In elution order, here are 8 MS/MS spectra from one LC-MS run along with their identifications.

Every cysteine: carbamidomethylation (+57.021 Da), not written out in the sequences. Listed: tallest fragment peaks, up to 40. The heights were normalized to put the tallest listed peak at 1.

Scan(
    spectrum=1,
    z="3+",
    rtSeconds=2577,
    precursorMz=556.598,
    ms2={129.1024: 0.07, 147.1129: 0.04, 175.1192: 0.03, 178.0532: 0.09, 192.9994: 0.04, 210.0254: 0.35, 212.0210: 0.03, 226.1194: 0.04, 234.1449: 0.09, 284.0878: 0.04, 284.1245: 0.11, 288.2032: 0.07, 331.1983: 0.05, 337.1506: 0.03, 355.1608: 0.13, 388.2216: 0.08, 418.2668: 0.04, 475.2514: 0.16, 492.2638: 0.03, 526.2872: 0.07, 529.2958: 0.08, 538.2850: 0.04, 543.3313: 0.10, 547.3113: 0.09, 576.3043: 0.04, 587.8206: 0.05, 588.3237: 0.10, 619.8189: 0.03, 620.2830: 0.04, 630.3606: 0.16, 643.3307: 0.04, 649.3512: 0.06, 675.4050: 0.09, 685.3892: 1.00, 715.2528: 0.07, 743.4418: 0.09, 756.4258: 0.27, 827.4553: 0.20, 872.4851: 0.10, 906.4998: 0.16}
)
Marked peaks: y1-H2O 129.1024, y1 147.1129, y2 234.1449, b3-NH3 284.0878, y4 418.2668, y5-H2O 529.2958, y5 547.3113, y10 2+ 576.3043, y11-CH4SO 2+ 587.8206, y11 2+ 619.8189, y6 675.4050, b7-H2O 715.2528
Sequence: QGDESTDM(ox)IKEAISK
Assignment confidence: strong, 90%
Molecular formula: C67H114N18O29S
Calculated mass: 1666.7720 Da
Bonds covered: 7 of 14

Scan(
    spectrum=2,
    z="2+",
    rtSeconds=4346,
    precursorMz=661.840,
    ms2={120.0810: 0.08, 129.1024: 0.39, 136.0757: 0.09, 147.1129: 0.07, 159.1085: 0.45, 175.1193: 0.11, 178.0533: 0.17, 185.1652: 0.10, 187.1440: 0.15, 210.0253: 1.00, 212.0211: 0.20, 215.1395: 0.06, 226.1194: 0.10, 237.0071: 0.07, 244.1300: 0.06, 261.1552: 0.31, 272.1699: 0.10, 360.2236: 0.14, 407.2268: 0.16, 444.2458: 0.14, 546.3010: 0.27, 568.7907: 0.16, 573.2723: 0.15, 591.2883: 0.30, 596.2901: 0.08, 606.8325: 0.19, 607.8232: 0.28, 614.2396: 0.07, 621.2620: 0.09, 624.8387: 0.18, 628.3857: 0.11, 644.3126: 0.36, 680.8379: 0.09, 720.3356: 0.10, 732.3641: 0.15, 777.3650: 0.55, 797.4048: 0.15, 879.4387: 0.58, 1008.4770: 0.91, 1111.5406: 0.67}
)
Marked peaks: immonium F 120.0810, y1-H2O 129.1024, y1 147.1129, y2-NH3 244.1300, y2 261.1552, y3 360.2236, b4 444.2458, y4 546.3010, y9 2+ 568.7907, y5-NH3 644.3126, y6 732.3641, b7 777.3650, y7 879.4387, y8 1008.4770
Sequence: SVKEFADWVNK
Assignment confidence: very strong, 99%
Molecular formula: C61H91N15O18
Calculated mass: 1321.6667 Da
Bonds covered: 8 of 10

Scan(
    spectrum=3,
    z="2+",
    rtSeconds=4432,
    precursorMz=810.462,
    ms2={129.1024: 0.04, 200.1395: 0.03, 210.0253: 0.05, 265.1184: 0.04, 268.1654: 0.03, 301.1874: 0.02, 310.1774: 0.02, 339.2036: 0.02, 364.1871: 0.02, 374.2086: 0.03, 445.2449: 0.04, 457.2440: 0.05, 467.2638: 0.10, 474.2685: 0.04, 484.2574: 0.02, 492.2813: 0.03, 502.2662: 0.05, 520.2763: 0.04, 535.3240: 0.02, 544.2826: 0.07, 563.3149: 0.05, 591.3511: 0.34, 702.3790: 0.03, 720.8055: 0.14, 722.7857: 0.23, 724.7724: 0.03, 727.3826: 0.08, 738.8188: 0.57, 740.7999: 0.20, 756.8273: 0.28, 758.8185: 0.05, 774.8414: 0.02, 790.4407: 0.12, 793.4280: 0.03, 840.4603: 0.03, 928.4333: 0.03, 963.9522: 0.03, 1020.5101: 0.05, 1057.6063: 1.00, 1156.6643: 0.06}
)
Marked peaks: y1-H2O 129.1024, b2 200.1395, internal VPA 268.1654, b3 301.1874, internal PAVA 339.2036, internal TYV 364.1871, internal PYI 374.2086, internal PYIA 445.2449, internal PAVAQ 467.2638, internal KTYV 492.2813, internal QPYI 502.2662, a5 535.3240, b5 563.3149, y5 591.3511, y6-NH3 702.3790, y7 790.4407, y10 1057.6063, y11 1156.6643
Sequence: AKTYVPAVAQPYIAK
Assignment confidence: strong, 90%
Molecular formula: C77H122N18O20
Calculated mass: 1618.9083 Da
Bonds covered: 6 of 14

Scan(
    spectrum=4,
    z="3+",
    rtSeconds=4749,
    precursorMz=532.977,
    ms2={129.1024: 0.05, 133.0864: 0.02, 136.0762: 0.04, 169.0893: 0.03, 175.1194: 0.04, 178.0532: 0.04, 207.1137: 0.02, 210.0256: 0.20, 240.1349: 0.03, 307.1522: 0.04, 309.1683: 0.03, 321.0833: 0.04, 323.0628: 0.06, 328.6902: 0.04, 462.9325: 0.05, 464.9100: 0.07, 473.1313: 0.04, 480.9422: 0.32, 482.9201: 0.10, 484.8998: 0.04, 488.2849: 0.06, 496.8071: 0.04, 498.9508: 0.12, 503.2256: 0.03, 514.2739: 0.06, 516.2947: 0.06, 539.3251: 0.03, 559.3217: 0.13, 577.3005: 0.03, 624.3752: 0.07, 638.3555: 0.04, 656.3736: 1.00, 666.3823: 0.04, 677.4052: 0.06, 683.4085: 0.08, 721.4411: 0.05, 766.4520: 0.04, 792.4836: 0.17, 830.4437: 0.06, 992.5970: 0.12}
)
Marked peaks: y1-H2O 129.1024, y9-NH3 2+ 488.2849, y9 2+ 496.8071, y12 2+ 677.4052, y6 721.4411, y7 792.4836, y9 992.5970
Sequence: SGVTFLSIAHRPALK
Assignment confidence: strong, 90%
Molecular formula: C73H121N21O19
Calculated mass: 1595.9148 Da
Bonds covered: 4 of 14
Another precursor seems to contribute: VKVLENM(ox)LPAALER/3 at m/z 533.64, with y1 175.1194, y5 559.3217, y6 656.3736, b6 683.4085, b7 830.4437

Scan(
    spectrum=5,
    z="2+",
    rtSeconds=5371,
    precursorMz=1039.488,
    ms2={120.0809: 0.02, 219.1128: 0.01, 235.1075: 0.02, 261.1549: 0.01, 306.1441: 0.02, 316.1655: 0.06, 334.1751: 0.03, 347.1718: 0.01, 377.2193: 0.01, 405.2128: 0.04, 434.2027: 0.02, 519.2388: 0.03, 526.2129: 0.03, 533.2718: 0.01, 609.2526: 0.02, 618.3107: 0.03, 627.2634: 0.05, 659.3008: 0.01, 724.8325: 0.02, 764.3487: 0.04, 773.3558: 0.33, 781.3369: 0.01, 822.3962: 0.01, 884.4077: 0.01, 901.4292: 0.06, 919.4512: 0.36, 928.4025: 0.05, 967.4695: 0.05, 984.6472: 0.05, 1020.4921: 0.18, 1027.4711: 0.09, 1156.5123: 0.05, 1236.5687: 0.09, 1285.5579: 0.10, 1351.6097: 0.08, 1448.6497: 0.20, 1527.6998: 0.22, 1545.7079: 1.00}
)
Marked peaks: immonium F 120.0809, internal FA 219.1128, internal SF 235.1075, y2 261.1549, internal SFA 306.1441, b3-H2O 316.1655, b3 334.1751, internal FAQ 347.1718, a4 377.2193, b4 405.2128, internal SFAQ 434.2027, y4 519.2388, internal PPDTD 526.2129, b5 533.2718, y5 618.3107, internal PPDTDT 627.2634, internal PGFVEE 659.3008, y13 2+ 724.8325, y14-H2O 2+ 764.3487, y14 2+ 773.3558, y7 822.3962, y8-H2O 901.4292, y8 919.4512, y9 1020.4921, y11 1236.5687, y12 1351.6097, y13 1448.6497, y14-H2O 1527.6998, y14 1545.7079
Sequence: VSFAQPPDTDTPGFVEENK
Assignment confidence: very strong, 99%
Molecular formula: C92H136N22O33
Calculated mass: 2076.9640 Da
Bonds covered: 12 of 18

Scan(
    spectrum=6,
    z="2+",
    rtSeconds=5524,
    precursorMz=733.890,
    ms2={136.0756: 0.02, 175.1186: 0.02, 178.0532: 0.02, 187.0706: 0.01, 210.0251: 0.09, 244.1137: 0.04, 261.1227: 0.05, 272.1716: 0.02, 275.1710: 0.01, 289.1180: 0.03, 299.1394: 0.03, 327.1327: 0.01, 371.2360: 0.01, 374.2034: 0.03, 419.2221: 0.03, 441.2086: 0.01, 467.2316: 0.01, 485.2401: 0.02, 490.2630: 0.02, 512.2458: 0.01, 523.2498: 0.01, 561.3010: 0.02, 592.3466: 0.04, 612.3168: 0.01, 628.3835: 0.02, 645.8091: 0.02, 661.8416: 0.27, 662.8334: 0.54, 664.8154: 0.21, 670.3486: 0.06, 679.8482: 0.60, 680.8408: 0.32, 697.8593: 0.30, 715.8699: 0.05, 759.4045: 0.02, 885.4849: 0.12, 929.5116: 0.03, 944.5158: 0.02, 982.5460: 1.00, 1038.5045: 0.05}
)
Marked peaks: y1 175.1186, y2 272.1716, y3 371.2360, b5-H2O 467.2316, b5 485.2401, internal PWASAV 612.3168, y6 628.3835, y8 885.4849, y9 982.5460
Sequence: LGEGQPWASAVVPR
Assignment confidence: strong, 90%
Molecular formula: C66H103N19O19
Calculated mass: 1465.7678 Da
Bonds covered: 6 of 13

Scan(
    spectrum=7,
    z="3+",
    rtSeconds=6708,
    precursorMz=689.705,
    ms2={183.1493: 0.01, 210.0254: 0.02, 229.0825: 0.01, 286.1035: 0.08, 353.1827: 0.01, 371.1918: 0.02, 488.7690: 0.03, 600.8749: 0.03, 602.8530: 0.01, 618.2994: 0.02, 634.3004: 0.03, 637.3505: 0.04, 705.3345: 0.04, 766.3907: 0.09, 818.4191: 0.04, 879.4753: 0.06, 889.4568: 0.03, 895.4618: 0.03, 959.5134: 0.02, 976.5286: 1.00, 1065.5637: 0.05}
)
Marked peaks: y5 634.3004, y6 705.3345, y16 2+ 766.3907, y7 818.4191, y8 889.4568, b10 895.4618, b12 1065.5637
Sequence: HALITGGSTGIGLALAAECVR
Assignment confidence: strong, 90%
Molecular formula: C88H151N27O28S
Calculated mass: 2066.0943 Da
Bonds covered: 7 of 20

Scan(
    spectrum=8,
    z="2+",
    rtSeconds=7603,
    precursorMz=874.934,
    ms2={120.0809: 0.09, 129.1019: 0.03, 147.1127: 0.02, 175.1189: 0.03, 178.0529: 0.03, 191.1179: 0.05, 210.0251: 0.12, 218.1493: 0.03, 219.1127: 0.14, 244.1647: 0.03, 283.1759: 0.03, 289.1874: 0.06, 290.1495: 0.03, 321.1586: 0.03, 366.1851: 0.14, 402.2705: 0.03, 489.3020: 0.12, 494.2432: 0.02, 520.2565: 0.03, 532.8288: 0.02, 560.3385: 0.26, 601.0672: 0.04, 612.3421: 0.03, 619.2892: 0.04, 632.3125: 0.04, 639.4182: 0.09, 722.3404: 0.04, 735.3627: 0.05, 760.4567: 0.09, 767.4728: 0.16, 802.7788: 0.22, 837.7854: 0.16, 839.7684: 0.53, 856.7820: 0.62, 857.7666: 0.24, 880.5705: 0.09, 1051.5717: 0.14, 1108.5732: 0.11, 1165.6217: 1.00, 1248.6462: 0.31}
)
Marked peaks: immonium F 120.0809, y1-H2O 129.1019, y1 147.1127, a2 191.1179, y2 218.1493, b2 219.1127, y3 289.1874, internal AFA 290.1495, b3 366.1851, y4 402.2705, y5 489.3020, b5-CH4SO 520.2565, y6 560.3385, y8 760.4567, y11 1051.5717, y13 1165.6217
Sequence: FAFAM(ox)GGGSFSIASLAAK
Assignment confidence: very strong, 99%
Molecular formula: C80H121N19O23S
Calculated mass: 1747.8603 Da
Bonds covered: 11 of 17

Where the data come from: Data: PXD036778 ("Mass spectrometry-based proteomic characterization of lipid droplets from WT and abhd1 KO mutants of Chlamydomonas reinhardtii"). The specimen is from Chlamydomonas reinhardtii. The sample: material: isolated lipid droplets; treatment: nitrogen starvation; genotype: wild type. The digest was prepared with trypsin. The instrument in this experiment was Q Exactive HF.